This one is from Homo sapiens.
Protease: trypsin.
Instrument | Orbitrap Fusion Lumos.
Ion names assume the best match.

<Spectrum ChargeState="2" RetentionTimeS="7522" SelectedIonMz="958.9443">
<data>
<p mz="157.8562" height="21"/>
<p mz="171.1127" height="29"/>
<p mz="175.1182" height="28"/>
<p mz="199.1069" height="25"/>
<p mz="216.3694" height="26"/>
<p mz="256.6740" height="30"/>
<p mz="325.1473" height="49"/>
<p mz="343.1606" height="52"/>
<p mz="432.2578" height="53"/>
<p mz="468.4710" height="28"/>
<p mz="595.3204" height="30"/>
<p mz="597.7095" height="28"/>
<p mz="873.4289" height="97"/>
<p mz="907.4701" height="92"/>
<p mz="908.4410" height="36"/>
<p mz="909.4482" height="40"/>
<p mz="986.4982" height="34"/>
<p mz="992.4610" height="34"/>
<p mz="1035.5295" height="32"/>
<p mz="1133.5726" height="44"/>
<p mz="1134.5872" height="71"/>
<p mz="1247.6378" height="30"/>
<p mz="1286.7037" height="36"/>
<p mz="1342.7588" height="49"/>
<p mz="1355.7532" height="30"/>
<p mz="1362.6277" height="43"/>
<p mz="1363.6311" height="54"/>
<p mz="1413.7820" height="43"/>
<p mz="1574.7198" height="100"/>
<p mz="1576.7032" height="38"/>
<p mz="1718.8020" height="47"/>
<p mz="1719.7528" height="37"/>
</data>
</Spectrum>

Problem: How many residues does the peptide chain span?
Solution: It contains 17 residues.

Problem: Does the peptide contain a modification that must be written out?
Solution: None.

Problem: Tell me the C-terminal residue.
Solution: That is arginine (R).

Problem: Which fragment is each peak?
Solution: [(175.1182, "y1"), (432.2578, "y4"), (595.3204, "y5"), (873.4289, "y7"), (986.4982, "y8"), (1133.5726, "y9"), (1362.6277, "y11"), (1574.7198, "y13"), (1718.8020, "y15"), (199.1069, "b2"), (343.1606, "b4"), (325.1473, "b4-H2O"), (171.1127, "a2"), (1363.6311, "y11 M+1")]

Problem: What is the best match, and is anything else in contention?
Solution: TPGSPDNDFLFMYSVAR - firm

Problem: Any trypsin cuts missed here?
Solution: No missed sites.

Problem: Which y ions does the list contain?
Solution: y1, y4, y5, y7, y8, y9, y11, y13 and y15.

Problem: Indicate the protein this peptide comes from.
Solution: E3 ubiquitin-protein ligase UBR3 (UBR3, Q6ZT12), residues 1440 to 1456.